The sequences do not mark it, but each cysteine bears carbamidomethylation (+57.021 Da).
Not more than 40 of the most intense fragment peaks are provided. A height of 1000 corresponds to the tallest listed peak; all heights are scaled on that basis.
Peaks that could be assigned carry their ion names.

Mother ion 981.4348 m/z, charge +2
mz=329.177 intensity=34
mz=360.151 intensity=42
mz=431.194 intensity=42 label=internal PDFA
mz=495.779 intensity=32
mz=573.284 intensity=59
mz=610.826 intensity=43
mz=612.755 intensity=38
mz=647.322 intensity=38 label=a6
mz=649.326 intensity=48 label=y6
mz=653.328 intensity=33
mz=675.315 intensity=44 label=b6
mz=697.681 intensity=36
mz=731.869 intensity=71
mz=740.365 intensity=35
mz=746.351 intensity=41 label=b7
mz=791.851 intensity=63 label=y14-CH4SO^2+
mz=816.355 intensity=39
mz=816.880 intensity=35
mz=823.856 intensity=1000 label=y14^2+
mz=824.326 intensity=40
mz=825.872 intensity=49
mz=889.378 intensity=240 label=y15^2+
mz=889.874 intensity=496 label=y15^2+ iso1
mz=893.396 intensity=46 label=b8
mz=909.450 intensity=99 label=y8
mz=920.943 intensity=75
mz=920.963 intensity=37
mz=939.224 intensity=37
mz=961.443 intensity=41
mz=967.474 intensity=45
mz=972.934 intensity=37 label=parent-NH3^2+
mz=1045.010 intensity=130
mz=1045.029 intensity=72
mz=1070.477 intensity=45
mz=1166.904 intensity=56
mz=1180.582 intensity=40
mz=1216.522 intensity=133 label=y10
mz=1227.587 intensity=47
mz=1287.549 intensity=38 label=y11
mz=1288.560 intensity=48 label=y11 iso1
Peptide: AIMPDFAM(ox)CPYCGTALK (fairly confident, 90%)
Mods: oxidation on M8; Chemical formula: C85H132N20O25S4; Mass error: -0.2 ppm; Intensity explained: 67%; Backbone bonds with an ion: 7 of 16; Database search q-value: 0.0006; Observed mass: 1960.855 Da

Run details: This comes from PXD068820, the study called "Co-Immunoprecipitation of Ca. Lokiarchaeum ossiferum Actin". The biological source of the sample is Candidatus Lokiarchaeum ossiferum. Experimental condition: material: formaldehyde-crosslinked cell lysate; treatment: anti-Lokiactin antibody pull-down; extract: immunoprecipitation, on-bead digest. The proteins had been digested by trypsin. The peptides were measured on timsTOF HT.